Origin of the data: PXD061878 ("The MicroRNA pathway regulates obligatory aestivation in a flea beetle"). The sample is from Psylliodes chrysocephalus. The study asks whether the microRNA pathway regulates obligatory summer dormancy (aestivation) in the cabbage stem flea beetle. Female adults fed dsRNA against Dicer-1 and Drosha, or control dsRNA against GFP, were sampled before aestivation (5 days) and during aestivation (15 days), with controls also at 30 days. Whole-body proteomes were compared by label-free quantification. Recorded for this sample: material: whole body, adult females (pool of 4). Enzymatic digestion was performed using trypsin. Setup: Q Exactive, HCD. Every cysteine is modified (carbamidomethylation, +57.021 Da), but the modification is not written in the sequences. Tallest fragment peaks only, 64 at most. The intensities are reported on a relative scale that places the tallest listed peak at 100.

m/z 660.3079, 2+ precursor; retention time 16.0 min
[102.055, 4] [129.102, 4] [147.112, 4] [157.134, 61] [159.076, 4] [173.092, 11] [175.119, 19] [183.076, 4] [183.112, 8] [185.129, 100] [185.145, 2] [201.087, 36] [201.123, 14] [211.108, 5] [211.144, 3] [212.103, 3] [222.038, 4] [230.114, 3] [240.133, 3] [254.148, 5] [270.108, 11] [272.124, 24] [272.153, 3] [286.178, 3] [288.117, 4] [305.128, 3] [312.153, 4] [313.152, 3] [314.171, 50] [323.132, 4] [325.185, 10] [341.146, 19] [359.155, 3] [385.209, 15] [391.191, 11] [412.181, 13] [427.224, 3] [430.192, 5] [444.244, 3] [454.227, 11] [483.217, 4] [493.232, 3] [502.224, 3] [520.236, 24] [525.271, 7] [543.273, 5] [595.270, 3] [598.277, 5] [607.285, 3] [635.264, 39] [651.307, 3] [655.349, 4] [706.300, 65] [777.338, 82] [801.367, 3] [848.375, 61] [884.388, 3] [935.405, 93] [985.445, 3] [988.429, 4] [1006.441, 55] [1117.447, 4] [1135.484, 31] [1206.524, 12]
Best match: LAEASAAADESER (confident)
Modified residues: none | Intensity explained: 85% | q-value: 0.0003 | From protein: Tropomyosin (PSYICH_LOCUS13789, A0A9P0GLQ4) | Location: 113-125 | Organism: Psylliodes chrysocephalus
Matched peaks:
185.129: b(2)
935.405: y(9)
777.338: y(7)
706.300: y(6)
157.134: a(2)
848.375: y(8)
1006.441: y(10)
314.171: b(3)
635.264: y(5)
201.087: internal AE
1135.484: y(11)
520.236: y(4)
272.124: internal AEA
175.119: y(1)
385.209: b(4)
1206.524: y(12)
454.227: b(5)-18
173.092: internal AE-28
270.108: internal EAS-18
391.191: y(3)
525.271: b(6)-18
543.273: b(6)
102.055: Imm-E
159.076: internal AS
288.117: internal EAS
183.076: internal AE-18
988.429: y(10)-18
286.178: a(3)
651.307: parent-18(2+)
502.224: y(4)-18
212.103: internal ASA-18
230.114: internal ASA
359.155: internal AEAS